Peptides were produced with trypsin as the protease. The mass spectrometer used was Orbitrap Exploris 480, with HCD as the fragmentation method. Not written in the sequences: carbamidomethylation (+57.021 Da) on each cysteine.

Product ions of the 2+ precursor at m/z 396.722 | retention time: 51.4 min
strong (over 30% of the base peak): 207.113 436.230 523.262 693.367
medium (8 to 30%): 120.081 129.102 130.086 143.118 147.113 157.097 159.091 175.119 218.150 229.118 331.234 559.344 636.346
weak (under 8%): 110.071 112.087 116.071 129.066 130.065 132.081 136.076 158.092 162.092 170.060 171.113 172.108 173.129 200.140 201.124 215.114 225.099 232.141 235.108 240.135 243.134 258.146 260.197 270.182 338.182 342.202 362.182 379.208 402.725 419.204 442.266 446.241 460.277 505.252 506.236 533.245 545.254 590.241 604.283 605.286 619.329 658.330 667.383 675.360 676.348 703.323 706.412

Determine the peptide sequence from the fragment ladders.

The precursor has m/z 396.722 and charge 2+, which gives a neutral mass of 791.429 Da.

Reading from the C-terminal end, the y series starts at water plus a proton (19.018):
y1 175.119: +156.101 = R
y2 232.141: +57.022 = G
y3 379.208: +147.067 = F
y4 436.230: +57.022 = G
y5 523.262: +87.032 = S
y6 636.346: +113.084 = L/I
y7 693.367: +57.021 = G
The whole peptide (MH+) lies 99.07 above the last y ion, matching V

b ions, from the N-terminus, starting at a proton (1.007):
b? 157.097: +156.090 = a gap consistent with R, or G + V
b? 270.182: +113.085 = L/I

The peptide in the match is VGLSGFGR, at 791.429 Da by calculation. Caveat: nothing in these steps tells L from I.

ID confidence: 99%
Identified fragments: 112.087 immonium R-NH3, 120.081 immonium F, 129.102 a2, 143.118 int GL-CO, 157.097 b2, 158.092 y1-NH3, 171.113 int GL, 173.129 int LS-CO, 175.119 y1, 201.124 int LS, 215.114 y2-NH3, 232.141 y2, 240.135 int GLS-H2O, 258.146 int GLS, 270.182 b3, 338.182 y7-H2O++, 362.182 y3-NH3, 379.208 y3, 419.204 y4-NH3, 436.230 y4, 505.252 y5-H2O, 506.236 y5-NH3, 523.262 y5, 636.346 y6, 675.360 y7-H2O, 693.367 y7